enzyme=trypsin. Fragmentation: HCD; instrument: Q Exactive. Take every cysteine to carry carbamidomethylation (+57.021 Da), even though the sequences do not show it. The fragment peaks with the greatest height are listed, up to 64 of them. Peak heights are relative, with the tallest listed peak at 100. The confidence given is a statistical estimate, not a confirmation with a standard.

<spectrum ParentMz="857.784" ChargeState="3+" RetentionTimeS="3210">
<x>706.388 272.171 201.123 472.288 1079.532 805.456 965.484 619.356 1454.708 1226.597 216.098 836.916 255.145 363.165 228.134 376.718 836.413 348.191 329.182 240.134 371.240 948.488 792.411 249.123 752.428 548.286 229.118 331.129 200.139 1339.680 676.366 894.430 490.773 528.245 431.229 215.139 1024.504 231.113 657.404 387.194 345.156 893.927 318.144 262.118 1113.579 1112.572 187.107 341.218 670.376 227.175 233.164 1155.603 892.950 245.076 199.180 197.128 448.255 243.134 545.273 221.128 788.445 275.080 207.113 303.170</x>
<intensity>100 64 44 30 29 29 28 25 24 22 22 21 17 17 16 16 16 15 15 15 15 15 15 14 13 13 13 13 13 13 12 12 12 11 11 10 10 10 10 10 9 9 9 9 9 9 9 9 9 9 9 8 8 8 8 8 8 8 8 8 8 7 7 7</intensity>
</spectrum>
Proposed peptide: SLFTNILAEKDLFNCVSFTVPR
Assignment confidence: firm
Elemental formula: C117H183N29O34S | Theoretical neutral mass: 2570.3203 Da | Matched intensity: 69% | Precursor neutral mass: 2570.330 Da | Order taken from the database: S1-L2, T4-I6, L7-K10, P21-R22
Ions assigned: 187.107 internal VS, 197.128 internal VP, 199.180 internal IL-28, 201.123 b2, 216.098 internal TN, 221.128 internal FT-28, 227.175 internal IL, 228.134 y4-17^2, 229.118 internal DL, 231.113 internal FT-18, 249.123 internal FT, 255.145 y2-17, 262.118 internal FN, 272.171 y2, 275.080 internal NC, 329.182 internal TNI, 341.218 internal NIL, 345.156 internal FTN-18, 348.191 b3, 363.165 internal FTN, 371.240 y3, 431.229 b4-18, 472.288 y4, 545.273 b5-18, 619.356 y5, 676.366 b6, 706.388 y6, 805.456 y7, 948.488 y16^2, 965.484 y8, 1079.532 y9, 1112.572 y19^2, 1226.597 y10, 1339.680 y11, 1454.708 y12